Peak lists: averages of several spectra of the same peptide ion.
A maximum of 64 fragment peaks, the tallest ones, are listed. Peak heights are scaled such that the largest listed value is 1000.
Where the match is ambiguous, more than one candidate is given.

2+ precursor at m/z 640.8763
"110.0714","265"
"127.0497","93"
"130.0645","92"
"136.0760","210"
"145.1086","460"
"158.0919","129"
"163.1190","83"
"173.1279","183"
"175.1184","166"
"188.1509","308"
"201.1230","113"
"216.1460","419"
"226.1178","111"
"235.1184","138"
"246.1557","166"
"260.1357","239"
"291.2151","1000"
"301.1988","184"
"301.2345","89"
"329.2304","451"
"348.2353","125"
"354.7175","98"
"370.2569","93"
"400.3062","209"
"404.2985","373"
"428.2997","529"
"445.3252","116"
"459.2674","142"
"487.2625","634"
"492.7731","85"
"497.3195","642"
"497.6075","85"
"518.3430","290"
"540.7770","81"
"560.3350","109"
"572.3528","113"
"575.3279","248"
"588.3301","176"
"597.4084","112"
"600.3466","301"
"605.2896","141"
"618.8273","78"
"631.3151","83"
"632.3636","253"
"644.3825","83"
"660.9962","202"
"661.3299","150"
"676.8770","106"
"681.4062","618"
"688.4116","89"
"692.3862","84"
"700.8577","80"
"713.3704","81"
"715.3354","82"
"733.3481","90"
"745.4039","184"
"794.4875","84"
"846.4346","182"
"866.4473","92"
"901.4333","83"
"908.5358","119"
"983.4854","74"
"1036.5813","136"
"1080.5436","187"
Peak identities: 291.2151: y_1 | 404.2985: y_2 | 518.3430: y_3 | 681.4062: y_4 | 794.4875: y_5 | 908.5358: y_6 | 260.1357: b_1 | 487.2625: b_3 | 600.3466: b_4 | 745.4039: b_5-H2O | 459.2674: a_3 | 572.3528: a_4 | 632.3636: p-NH3^2 | 136.0760: immonium Y | 145.1086: whole tag
Proposed sequence: (itraq4)-DINIYNIK(itraq4), probability 99%
Elemental formula: C53[13C]6H97N13[15N]2O16 | Monoisotopic mass: 1279.7380 Da | Explained intensity: 39% | Order not fixed by the main ion series: none

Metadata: The sample was prepared from Plasmodium falciparum. These are HCD spectra.